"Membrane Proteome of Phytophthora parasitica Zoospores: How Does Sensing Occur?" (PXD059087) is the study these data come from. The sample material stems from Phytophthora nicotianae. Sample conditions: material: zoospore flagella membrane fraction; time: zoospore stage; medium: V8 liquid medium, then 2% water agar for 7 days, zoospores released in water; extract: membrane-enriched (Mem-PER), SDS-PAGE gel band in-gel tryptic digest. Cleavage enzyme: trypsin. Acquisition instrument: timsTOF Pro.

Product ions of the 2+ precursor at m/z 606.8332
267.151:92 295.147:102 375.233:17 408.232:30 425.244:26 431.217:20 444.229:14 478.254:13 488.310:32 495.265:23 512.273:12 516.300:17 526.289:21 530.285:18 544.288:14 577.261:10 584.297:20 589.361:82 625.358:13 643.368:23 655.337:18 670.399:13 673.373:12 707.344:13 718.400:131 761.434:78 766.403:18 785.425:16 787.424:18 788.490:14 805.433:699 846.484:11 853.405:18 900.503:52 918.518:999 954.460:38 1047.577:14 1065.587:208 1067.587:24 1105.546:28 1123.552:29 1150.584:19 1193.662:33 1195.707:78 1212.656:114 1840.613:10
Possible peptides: {"FFLSETLVEK": 0.99}
Mods: none
Chemical formula: C58H89N11O17
Calculated mass: 1211.6438 Da
Bonds covered: 6 of 9
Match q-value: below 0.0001
Labelled peaks: 488.310 is y4, 589.361 is y5, 718.400 is y6, 805.433 is y7, 918.518 is y8, 1065.587 is y9, 295.147 is b2, 408.232 is b3, 495.265 is b4, 787.424 is y7-H2O, 900.503 is y8-H2O, 1047.577 is y9-H2O, 707.344 is b6-H2O, 267.151 is a2, 1212.656 is precursor, 431.217 is int. LSET